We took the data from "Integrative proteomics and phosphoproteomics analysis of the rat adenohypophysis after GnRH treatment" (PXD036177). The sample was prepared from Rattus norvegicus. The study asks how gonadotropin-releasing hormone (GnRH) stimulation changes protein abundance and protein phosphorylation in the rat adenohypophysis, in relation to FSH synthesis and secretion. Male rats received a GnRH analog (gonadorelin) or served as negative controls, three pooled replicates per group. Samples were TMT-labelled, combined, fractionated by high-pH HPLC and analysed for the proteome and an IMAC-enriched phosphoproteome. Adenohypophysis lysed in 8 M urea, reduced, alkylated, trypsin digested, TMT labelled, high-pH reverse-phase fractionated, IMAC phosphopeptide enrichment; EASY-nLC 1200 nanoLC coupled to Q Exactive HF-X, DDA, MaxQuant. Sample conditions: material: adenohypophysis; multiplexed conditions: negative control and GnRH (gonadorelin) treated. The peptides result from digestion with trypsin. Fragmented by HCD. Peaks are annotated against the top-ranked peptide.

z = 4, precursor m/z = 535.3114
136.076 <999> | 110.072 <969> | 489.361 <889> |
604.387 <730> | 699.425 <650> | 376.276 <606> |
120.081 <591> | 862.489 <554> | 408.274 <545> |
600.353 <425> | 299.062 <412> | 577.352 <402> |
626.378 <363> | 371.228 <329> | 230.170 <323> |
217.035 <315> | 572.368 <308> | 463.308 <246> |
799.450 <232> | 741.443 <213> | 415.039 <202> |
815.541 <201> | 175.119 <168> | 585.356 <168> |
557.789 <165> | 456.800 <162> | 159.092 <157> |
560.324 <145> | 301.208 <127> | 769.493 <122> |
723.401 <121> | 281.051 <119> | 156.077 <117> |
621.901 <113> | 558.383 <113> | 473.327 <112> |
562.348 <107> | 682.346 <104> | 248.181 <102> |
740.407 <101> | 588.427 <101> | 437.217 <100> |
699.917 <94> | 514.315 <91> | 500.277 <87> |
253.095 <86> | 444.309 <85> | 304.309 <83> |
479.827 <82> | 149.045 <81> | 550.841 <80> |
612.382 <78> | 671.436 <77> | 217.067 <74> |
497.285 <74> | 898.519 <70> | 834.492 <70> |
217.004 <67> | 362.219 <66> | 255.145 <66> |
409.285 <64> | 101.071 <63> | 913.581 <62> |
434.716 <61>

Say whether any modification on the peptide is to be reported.
Yes. The peptide carries the following: a TMT 6/10/11-plex tag on the N-terminus, a TMT 6/10/11-plex tag on K1 and a TMT 6/10/11-plex tag on K13.

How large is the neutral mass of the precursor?
In daltons, 2137.216, from (m/z − 1.00728) × 4.

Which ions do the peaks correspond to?
- immonium Q, 101.07
- immonium F, 120.08
- immonium Y, 136.08
- intact tag, 230.17
- y1, 376.28
- b3^2, 408.27
- internal-PPGGQ, 437.22
- b4^2, 456.80
- y2, 463.31
- y3-17, 560.32
- b7^2, 562.35
- y3, 577.35
- b8^2, 626.38
- b9^2, 699.92
- b3, 815.54

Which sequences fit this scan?
(+229.16)-K(+229.16)LDPPGGQFYNSK(+229.16)
Estimated confidence: 0.99
Not ruled out: n/a

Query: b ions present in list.
b3, b4, b7, b8 and b9.

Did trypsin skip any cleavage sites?
1, located after K1.

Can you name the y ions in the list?
y1, y2 and y3.